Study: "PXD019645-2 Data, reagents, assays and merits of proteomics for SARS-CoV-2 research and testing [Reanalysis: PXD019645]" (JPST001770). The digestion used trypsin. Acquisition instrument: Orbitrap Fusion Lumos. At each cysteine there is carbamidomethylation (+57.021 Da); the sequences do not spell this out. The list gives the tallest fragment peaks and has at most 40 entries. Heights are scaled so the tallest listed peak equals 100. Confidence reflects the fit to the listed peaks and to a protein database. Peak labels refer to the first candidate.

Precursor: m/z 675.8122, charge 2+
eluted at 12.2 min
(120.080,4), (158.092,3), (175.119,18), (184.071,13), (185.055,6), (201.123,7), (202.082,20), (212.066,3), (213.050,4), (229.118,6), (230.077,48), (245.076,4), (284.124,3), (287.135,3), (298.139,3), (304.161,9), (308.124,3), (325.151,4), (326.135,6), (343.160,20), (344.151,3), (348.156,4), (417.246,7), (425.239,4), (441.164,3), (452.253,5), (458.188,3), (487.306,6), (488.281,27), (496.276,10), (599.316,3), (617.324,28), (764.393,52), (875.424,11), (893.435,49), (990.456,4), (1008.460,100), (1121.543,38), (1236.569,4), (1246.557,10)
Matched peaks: [(175.12, "y1 +R"), (304.16, "y2 +E"), (417.25, "y3 +L"), (488.28, "y4 +A"), (617.32, "y5 +E"), (764.39, "y6 +F"), (893.44, "y7 +E"), (1008.46, "y8 +D"), (1121.54, "y9 +L"), (1236.57, "y10 +D"), (230.08, "b2 +ND"), (343.16, "b3 +L"), (458.19, "b4 +D"), (158.09, "y1-NH3"), (287.14, "y2-NH3"), (599.32, "y5-H2O"), (875.42, "y7-H2O"), (990.46, "y8-H2O"), (212.07, "b2-H2O"), (213.05, "b2-NH3"), (325.15, "b3-H2O"), (326.14, "b3-NH3"), (441.16, "b4-NH3"), (202.08, "a2"), (201.12, "internal-DL-CO"), (229.12, "internal-DL"), (245.08, "internal-DE"), (348.16, "internal-FEA"), (120.08, "F immonium")]
Proposed peptide: NDLDEFEALER
Confidence in the match: very strong, 99%
Lower-ranked matches: none
Modifications: none
Elemental formula: C57H87N15O23
Observed mass: 1349.610 Da
Residues whose order the peaks leave open: none